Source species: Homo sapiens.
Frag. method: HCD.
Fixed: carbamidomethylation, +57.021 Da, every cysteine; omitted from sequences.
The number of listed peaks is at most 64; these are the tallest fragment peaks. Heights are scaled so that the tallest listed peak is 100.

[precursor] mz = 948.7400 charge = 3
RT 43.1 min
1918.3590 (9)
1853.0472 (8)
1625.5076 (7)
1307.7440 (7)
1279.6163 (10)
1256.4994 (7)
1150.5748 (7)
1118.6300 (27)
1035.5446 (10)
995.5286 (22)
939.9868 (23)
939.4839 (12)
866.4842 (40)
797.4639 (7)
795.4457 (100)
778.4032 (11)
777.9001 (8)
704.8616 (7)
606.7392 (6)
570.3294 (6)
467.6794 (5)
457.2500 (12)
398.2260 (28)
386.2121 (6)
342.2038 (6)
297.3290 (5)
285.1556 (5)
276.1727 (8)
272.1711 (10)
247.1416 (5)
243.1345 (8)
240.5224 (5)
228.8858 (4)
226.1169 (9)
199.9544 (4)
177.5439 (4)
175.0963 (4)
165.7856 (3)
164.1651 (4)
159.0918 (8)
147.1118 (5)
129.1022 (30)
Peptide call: AEKPEDWDEDM[Oxidation]DGEWEAPQIANPR
Probability: 90%
Mods: oxidation on M11 | Elemental formula: C121H174N32O46S | Calculated mass: 2843.1981 Da | Error: +0.0 ppm | Protein match: Calnexin (CANX, P27824) | Protein's organism: Homo sapiens | Residues the ladder does not order: A1-W15, P18-Q19, P23-R24
Peak annotations:
  795.4457 y7
  866.4842 y8
  398.2260 y7²⁺
  995.5286 y9
  457.2500 y4
  272.1711 y2
  226.1169 int. PQ
  159.0918 imm. W
  386.2121 y3
  570.3294 y5